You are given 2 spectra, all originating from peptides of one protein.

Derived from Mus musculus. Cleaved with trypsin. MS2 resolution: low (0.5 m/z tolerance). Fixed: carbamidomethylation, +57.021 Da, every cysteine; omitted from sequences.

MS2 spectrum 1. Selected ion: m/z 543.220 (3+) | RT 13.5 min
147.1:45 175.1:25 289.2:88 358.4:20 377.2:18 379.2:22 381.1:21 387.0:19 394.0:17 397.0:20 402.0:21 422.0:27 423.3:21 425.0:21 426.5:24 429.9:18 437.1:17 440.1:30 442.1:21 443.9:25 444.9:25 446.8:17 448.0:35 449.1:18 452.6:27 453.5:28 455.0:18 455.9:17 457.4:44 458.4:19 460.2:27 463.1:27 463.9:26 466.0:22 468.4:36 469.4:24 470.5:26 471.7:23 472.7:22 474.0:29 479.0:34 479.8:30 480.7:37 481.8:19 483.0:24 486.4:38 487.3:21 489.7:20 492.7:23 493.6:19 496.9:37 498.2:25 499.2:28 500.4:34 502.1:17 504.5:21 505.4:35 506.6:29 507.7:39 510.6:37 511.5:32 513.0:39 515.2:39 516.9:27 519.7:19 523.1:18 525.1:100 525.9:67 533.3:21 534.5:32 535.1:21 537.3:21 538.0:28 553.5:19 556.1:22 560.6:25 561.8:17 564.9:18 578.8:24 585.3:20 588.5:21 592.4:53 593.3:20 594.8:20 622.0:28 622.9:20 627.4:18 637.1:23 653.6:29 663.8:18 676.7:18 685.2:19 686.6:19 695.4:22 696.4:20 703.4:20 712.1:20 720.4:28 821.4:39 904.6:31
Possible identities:
  SSM[+15.9949]NSHM[+15.9949]TQSTDNR [98%]
Ions assigned:
* 147.1 = a2
* 175.1 = b2 or y1
* 289.2 = y2
* 455.0 = b8++
* 505.4 = y4
* 553.5 = y9++ or b10-H2O++
* 592.4 = y5
* 593.3 = y5 iso1
* 720.4 = y6
* 821.4 = y7

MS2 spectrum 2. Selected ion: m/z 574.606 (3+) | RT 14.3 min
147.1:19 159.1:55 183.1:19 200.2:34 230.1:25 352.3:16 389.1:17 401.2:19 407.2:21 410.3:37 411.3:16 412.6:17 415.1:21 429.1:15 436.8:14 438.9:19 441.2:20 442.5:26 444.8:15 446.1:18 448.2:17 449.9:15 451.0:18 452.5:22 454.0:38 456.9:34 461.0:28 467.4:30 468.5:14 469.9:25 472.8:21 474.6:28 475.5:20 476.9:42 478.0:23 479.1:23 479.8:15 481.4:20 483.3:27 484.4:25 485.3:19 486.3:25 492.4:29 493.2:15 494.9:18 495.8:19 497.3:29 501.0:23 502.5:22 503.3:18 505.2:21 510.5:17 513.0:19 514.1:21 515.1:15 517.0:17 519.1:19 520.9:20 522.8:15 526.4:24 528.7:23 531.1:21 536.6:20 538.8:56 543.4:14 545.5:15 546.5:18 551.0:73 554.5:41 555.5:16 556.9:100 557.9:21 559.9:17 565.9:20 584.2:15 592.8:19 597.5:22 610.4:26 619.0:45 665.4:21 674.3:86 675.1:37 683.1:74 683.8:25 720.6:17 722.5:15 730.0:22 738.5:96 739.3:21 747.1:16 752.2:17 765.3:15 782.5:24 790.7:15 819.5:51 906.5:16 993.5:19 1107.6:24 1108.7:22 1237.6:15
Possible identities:
  SAAQQENSSPSRGSSTK [99%]
Ions assigned:
* 147.1 = y1
* 159.1 = b2
* 230.1 = b3
* 410.3 = y8++
* 452.5 = b9++
* 454.0 = y9++
* 479.1 = y5
* 486.3 = b5
* 497.3 = y10++
* 501.0 = b10++
* 554.5 = y11++
* 619.0 = y12++
* 683.1 = y13++
* 722.5 = y7
* 747.1 = y14++
* 782.5 = y15++
* 819.5 = y8
* 906.5 = y9
* 993.5 = y10
* 1107.6 = y11

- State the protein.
  CDKN2A-interacting protein (Cdkn2aip, Q8BI72).

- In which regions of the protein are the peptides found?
  SAAQQENSSPSRGSSTK (161-177), SSMNSHMTQSTDNR (244-257).

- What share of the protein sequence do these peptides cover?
  6% of the sequence (31 out of 563 residues).